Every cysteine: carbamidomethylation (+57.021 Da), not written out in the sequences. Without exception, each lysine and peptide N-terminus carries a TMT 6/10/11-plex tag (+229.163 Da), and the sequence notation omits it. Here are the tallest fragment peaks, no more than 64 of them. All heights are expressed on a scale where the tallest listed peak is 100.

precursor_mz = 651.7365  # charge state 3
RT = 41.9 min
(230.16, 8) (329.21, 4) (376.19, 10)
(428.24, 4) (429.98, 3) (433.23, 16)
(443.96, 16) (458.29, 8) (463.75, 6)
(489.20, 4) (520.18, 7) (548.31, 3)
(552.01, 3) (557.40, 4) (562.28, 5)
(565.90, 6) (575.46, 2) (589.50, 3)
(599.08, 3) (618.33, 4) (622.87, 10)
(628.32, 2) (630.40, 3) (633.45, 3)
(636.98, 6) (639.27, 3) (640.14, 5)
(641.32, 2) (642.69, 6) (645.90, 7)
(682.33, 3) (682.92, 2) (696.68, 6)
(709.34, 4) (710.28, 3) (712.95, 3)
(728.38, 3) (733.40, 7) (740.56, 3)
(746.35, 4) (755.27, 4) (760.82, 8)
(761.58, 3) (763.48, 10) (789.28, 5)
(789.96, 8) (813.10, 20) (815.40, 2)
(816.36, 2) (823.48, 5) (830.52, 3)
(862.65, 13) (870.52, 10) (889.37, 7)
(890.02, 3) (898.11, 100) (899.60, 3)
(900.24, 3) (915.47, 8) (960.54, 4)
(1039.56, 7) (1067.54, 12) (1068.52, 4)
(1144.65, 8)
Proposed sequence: VVTKPFNFEGK
Confidence in the match: 99%
Modifications: only the fixed ones
Precursor mass error: +8.8 ppm
Intensity explained: 31%
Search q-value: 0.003
From protein: Cell division protein FtsZ (ftsZ, P0A9A8)
Protein positions: 130-140
Peak assignments: y1 at 376.19 | y2 at 433.23 | y3 at 562.28 | y4 at 709.34 | y5 at 823.48 | y7 at 1067.54 | y8 2+ at 712.95 | y9 2+ at 763.48 | y10 2+ at 813.10 | b1 at 329.21 | b2 at 428.24 | b4 2+ at 443.96 | b6 2+ at 565.90 | b7 2+ at 622.87 | b9 2+ at 760.82 | y4 isotope at 710.28 | y7 isotope at 1068.52

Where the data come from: This sample is of Escherichia coli origin. Sample details: strain: DH5-alpha; material: cell lysate digest; medium: LB broth. Protease used: trypsin. The instrument in this experiment was Orbitrap Fusion; ions were fragmented by CID. The fragment scans are low resolution (about ±0.5 m/z).